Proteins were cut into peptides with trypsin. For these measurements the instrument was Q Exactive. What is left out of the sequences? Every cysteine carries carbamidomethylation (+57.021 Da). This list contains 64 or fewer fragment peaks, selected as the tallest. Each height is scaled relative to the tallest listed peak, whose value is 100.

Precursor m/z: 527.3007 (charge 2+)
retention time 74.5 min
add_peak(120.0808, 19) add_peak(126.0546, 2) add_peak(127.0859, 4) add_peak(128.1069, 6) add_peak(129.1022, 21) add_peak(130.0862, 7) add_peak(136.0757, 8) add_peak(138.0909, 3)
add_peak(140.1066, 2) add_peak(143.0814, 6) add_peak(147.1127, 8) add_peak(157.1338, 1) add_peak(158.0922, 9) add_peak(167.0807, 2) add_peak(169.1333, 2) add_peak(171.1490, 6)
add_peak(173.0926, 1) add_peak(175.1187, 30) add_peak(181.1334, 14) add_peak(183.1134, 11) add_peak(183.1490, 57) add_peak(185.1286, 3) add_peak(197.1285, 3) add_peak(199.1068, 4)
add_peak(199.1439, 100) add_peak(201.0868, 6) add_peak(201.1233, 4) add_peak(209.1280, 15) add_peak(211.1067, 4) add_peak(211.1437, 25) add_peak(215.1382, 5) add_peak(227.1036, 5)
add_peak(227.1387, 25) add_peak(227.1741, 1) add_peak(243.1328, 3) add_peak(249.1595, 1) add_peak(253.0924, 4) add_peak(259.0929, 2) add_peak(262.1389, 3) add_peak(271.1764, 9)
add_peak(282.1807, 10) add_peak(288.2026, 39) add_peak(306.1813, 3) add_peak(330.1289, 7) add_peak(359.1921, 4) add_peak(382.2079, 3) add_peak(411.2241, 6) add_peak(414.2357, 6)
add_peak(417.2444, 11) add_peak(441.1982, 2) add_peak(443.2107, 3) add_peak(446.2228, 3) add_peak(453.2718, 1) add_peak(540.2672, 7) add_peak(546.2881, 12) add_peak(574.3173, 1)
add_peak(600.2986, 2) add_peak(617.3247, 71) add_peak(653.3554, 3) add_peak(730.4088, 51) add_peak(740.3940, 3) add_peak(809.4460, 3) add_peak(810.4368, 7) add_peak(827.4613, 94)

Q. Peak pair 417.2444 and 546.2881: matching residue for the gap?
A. The two peaks differ by 129.0437; this matches glutamate (E), residue mass 129.0426.

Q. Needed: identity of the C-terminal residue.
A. Arginine (R).

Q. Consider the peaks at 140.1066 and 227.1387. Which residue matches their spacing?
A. gap=87.0321; residue=serine (S); residue mass=87.0320

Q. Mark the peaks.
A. a2 at 199.1439 | y7 at 827.4613 | y5 at 617.3247 | int(PL-CO) at 183.1490 | y6 at 730.4088 | y2 at 288.2026 | y1 at 175.1187 | b2 at 227.1387 | int(PL) at 211.1437 | b2-H2O at 209.1280 | y4 at 546.2881 | y3 at 417.2444 | int(PLA) at 282.1807 | y2-NH3 at 271.1764 | y1-NH3 at 158.0922 | y7-NH3 at 810.4368 | int(PLAEE) at 540.2672 | int(AEE) at 330.1289 | int(PLAE) at 411.2241 | int(AE) at 201.0868 | y7^2 at 414.2357 | int(EL-CO) at 215.1382 | y7-H2O at 809.4460 | int(LA) at 185.1286 | int(EL) at 243.1328 | b3-H2O at 306.1813 | int(LAEE) at 443.2107 | b1 at 140.1066 | int(EE) at 259.0929 | y5-NH3 at 600.2986 | int(LA-CO) at 157.1338 | int(AE-CO) at 173.0926

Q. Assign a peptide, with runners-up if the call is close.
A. [+26.0157]-LSPLAEELR
Confidence: 85%

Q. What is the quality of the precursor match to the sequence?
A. The expected m/z is 527.3006, making the error +0.2 ppm.

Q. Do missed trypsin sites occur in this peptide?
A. None were missed.